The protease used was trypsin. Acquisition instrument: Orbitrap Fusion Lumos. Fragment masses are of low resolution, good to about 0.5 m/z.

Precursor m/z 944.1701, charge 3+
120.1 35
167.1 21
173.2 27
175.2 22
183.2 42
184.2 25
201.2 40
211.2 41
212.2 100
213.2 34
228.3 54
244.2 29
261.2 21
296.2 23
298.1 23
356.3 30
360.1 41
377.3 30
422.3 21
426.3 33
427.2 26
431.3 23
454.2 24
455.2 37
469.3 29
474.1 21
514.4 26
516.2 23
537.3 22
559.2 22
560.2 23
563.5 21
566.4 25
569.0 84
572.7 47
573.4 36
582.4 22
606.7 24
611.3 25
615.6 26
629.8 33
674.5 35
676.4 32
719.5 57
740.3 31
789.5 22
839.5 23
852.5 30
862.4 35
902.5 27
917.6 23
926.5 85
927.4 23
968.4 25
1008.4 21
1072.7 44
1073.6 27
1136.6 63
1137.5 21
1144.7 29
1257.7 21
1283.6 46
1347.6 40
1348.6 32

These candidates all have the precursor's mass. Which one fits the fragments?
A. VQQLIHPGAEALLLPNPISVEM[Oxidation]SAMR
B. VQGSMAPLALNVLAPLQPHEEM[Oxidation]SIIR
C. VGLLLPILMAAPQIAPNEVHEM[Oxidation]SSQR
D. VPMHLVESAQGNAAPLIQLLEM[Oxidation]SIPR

VQQLIHPGAEALLLPNPISVEM[Oxidation]SAMR, candidate A.

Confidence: strong
Competing matches: VQQLIHPGAEALLLPNPISVEMSAM[Oxidation]R (very weak)
Fragment annotation (best match): y1 at 175.2, b2 at 228.3, b3 at 356.3, y3 at 377.3, b4 at 469.3, b10^2+ at 537.3, y10^2+ at 569.0, b5 at 582.4, y5 at 611.3, y12^2+ at 674.5, b6 at 719.5, y6 at 740.3, y8 at 926.5, y8 13C at 927.4, y19^2+ at 1008.4, y10 at 1136.6, y10 13C at 1137.5, b11 at 1144.7, b12 at 1257.7, y12 at 1347.6, y12 13C at 1348.6